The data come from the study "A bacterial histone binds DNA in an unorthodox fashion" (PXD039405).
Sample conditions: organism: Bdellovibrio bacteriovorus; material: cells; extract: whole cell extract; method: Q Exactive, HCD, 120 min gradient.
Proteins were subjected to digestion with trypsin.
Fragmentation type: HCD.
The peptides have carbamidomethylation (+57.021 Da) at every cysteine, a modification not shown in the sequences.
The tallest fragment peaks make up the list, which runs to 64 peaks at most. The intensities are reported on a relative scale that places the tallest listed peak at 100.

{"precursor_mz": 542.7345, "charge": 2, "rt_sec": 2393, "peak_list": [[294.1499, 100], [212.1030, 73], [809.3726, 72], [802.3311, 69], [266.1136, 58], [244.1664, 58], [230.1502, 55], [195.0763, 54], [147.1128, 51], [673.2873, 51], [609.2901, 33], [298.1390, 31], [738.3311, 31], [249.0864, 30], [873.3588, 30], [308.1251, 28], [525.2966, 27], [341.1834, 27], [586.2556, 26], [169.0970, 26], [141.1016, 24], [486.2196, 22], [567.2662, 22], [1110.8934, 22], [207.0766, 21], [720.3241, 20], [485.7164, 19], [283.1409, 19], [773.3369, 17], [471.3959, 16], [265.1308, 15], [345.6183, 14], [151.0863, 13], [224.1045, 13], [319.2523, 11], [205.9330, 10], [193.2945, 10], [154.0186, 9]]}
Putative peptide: NPAESYEM[+15.9949]K, very strong
Formula: C45H69N11O18S
Calculated monoisotopic mass: 1083.4543 Da
Mass error: +0.2 ppm
Intensity explained: 70%
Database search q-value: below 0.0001
Precursor neutral mass: 1083.454 Da
What each peak is:
294.15 → y2
212.10 → b2
809.37 → y7-64
802.33 → y6
266.11 → b3-17
230.15 → y2-64
195.08 → b2-17
147.11 → y1
673.29 → y5
609.29 → y5-64
298.14 → int PAE
738.33 → y6-64
873.36 → y7
586.26 → y4
169.10 → int PA
141.10 → int PA-28
486.22 → y8^2+i
485.72 → y8^2
283.14 → b3
265.13 → b3-18